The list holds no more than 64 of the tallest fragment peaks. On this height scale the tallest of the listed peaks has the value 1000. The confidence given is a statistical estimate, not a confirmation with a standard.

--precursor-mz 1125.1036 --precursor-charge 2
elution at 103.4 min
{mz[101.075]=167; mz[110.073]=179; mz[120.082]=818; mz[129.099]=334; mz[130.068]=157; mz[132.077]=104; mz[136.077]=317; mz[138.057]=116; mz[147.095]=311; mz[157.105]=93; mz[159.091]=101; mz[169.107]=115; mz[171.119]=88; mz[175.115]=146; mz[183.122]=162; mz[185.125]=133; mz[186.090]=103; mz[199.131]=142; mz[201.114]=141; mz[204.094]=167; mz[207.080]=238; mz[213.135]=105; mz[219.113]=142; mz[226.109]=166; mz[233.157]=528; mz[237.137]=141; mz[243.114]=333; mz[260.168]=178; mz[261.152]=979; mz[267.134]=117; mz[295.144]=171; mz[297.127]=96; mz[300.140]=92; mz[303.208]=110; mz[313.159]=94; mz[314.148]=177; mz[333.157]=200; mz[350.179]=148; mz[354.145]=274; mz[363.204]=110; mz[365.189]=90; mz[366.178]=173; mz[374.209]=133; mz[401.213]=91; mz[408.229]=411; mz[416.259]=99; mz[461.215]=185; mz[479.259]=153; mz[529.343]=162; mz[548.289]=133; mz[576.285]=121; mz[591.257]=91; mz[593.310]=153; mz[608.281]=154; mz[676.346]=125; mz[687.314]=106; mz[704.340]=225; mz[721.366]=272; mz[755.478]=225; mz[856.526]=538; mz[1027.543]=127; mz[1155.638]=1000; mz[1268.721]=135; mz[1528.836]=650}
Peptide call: IFFANQPYLPSDTPELLRK - fairly high
PTMs: none
Formula: C106H161N25O29
Neutral mass: 2248.193 Da
Stretches of unproven order: I1-F3, A4-N5, P7-Y8, P10-D12, P14-K19
Peak annotations: 1155.638 -> y10, 120.082 -> imm F, 1528.836 -> y13, 856.526 -> y7, 408.229 -> b3, 136.077 -> imm Y, 721.366 -> b6, 704.340 -> b6-NH3, 755.478 -> y6, 333.157 -> internal FAN, 461.215 -> internal FANQ, 314.148 -> internal ANQ, 593.310 -> b5, 1268.721 -> y11, 374.209 -> internal PYL, 576.285 -> b5-NH3

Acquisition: Source species: Solanum tuberosum. The study compares tuber proteomes of potato cultivars and diploid Solanum hybrid clones that are highly resistant or susceptible to the soft-rot bacterium Dickeya solani. Tubers were wounded and inoculated with bacteria, mock-inoculated with water, or left intact, and sampled 8 hours later for label-free proteomics. The sample: material: tuber tissue. The protease used was trypsin. Instrument for these spectra: Q Exactive.